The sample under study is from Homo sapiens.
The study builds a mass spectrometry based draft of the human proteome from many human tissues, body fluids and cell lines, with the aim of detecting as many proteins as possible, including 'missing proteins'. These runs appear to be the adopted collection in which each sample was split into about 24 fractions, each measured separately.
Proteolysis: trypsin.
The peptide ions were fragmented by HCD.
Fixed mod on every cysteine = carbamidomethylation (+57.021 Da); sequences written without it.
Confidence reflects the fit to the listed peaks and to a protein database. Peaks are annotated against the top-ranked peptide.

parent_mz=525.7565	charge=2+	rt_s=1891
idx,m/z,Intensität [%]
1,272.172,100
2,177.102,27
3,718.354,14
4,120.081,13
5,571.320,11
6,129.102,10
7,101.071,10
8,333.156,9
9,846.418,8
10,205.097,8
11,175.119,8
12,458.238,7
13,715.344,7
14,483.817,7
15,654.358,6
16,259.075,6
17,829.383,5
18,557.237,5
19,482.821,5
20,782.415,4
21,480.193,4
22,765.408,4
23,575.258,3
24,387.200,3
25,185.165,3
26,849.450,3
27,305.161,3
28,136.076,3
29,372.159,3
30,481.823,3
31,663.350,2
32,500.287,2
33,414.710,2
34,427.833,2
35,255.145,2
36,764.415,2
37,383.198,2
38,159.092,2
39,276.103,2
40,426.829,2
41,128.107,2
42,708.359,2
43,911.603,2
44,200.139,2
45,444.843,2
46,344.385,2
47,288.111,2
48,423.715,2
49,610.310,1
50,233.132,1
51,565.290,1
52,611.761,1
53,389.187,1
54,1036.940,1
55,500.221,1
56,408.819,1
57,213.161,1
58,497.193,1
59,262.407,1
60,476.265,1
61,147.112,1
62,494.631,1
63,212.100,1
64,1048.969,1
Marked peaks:
  101.071 imm Q
  120.081 imm F
  175.119 y1
  177.102 a2
  205.097 b2
  255.145 y2-17
  272.172 y2
  276.103 int QM[Oxidation]
  305.161 a3
  333.156 b3
  387.200 y3
  389.187 int QM[Oxidation]L
  414.710 y7-18(2+)
  423.715 y7(2+)
  458.238 y4
  480.193 b4
  571.320 y5
  575.258 b5-18
  654.358 y6-64
  715.344 b7-64
  718.354 y6
  782.415 y7-64
  829.383 y7-17
  846.418 y7
Proposed peptide: GFQM[Oxidation]LADPR [0.99]
Elemental formula: C45H71N13O14S
Theoretical neutral mass: 1049.4964 Da
Error: +1.9 ppm
Share of listed intensity explained: 73%
Source protein: COMM domain-containing protein 3 (COMMD3, Q9UBI1)
Protein positions: 10-18
Organism: Homo sapiens